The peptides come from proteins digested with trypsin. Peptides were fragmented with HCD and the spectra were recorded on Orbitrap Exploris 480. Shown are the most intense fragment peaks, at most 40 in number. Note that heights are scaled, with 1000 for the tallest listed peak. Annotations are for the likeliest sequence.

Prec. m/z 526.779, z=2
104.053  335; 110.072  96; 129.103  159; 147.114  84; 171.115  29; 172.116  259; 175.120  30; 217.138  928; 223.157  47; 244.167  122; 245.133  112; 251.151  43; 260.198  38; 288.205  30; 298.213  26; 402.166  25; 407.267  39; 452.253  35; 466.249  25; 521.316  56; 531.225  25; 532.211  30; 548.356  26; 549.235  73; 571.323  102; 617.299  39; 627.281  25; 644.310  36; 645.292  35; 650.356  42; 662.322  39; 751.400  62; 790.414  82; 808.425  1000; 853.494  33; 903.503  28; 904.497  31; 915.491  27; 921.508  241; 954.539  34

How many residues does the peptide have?
Number of residues: 9.

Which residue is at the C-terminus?
The residue is lysine (K).

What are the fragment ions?
147.114 (y1+) | 260.198 (y2+) | 407.267 (y3+) | 521.316 (y4+) | 650.356 (y5+) | 751.400 (y6+) | 808.425 (y7+) | 921.508 (y8+) | 245.133 (b2+) | 129.103 (y1-H2O+) | 790.414 (y7-H2O+) | 903.503 (y8-H2O+) | 452.253 (y8-H2O++) | 217.138 (a2+) | 171.115 (int. LG) | 402.166 (int. GTEN) | 104.053 (imm. M)

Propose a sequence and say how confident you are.
MLGTENFLK
Match probability: 99%

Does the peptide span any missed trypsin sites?
Count: 0.

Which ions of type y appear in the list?
y1, y2, y3, y4, y5, y6, y7 and y8.

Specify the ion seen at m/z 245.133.
Ion b2+ is the peak at m/z 245.133: the first 2 residues (ML), charge 1+.

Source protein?
Glucose-6-phosphate isomerase (pgi, A0A8S0XBH7), residues 1 to 9.